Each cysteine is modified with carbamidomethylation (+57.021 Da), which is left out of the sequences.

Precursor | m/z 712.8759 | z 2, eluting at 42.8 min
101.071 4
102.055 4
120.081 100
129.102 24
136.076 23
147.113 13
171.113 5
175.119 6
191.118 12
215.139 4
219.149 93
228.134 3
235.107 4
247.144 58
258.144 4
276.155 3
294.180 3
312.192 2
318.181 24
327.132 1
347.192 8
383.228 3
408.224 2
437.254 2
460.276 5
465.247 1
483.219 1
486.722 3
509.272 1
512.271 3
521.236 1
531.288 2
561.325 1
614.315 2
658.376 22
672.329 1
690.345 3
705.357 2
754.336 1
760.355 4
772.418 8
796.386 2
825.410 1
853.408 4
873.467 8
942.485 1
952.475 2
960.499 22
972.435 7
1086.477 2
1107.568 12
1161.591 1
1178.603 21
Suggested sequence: FVAFSTNPTLAEK (almost certain)
Chemical formula: C66H101N15O20
Share of listed intensity explained: 83%
Bonds covered: 11 of 12
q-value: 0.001
Measured neutral mass: 1423.737 Da
Cleavage: one end was not made by the enzyme
Identified fragments:
- 102.06: immonium E
- 120.08: immonium F
- 129.10: y1-H2O
- 147.11: y1
- 171.11: internal VA
- 215.14: internal TL
- 219.15: a2
- 235.11: internal FS
- 247.14: b2
- 258.14: y2-H2O
- 276.16: y2
- 294.18: internal PTL-H2O
- 312.19: internal PTL
- 318.18: b3
- 347.19: y3
- 383.23: internal PTLA
- 437.25: a4
- 460.28: y4
- 465.25: b4
- 512.27: internal PTLAE
- 561.33: y5
- 658.38: y6
- 772.42: y7
- 873.47: y8
- 942.49: y9-H2O
- 960.50: y9
- 1107.57: y10
- 1178.60: y11

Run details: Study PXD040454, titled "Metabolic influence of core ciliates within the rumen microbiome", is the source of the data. Species of origin: Capra hircus. Sample details: material: rumen fluid. Enzyme used for proteolysis: trypsin. The peptides were measured on Q Exactive HF.